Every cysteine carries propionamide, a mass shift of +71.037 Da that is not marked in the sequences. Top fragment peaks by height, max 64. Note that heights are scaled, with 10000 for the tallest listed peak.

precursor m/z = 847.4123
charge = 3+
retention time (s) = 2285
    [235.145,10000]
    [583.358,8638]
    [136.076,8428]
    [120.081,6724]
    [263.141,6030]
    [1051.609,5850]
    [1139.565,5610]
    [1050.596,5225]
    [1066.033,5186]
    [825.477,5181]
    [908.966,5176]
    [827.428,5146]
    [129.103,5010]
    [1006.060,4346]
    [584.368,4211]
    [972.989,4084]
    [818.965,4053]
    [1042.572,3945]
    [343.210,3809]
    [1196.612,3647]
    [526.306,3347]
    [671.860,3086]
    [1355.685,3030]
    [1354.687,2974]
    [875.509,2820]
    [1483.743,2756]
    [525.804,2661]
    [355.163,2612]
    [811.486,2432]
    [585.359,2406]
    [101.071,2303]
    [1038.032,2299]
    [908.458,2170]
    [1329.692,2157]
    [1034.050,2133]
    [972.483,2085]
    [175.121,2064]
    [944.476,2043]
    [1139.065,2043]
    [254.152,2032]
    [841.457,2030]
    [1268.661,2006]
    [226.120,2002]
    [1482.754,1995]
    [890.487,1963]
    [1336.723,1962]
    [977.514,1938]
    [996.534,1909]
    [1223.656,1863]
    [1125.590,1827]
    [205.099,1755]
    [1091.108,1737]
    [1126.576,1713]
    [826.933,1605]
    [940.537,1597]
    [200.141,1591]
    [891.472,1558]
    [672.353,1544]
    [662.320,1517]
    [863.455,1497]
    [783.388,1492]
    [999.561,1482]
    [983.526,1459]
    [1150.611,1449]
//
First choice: VYFGEGAYGIQ(deam)SAAETYFNKPAR, probability 90%
Modifications: deamidation on Q11; Error: +5.2 ppm; Explained intensity: 41%; Backbone bonds with an ion: 14 of 22; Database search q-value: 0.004
Explained peaks:
ion	m/z
immonium F	120.081
immonium Y	136.076
y1	175.121
a2	235.145
b2	263.141
y3	343.210
y5	585.359
y15²⁺	827.428
y16²⁺	908.966
y17²⁺	944.476
y18²⁺	972.989
y8	996.534
y20²⁺	1066.033
y9	1125.590
y21²⁺	1139.565
y10	1196.612
y12	1354.687
y12 13C	1355.685
y13	1483.743

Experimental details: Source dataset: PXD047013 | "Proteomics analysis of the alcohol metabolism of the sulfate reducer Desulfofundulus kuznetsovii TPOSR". Sample from Desulfofundulus sp. TPOSR. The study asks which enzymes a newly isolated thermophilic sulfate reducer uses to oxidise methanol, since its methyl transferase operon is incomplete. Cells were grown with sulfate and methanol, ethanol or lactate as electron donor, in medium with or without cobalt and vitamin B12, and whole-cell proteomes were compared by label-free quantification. Recorded for this sample: strain: TPOSR (DSM 110707); genome: GCF_011393055.1; material: cells; treatment: lactate (20 mM) as electron donor; time: mid-exponential phase. enzyme=trypsin. Instrument used: Orbitrap Exploris 480. Fragmentation used: HCD.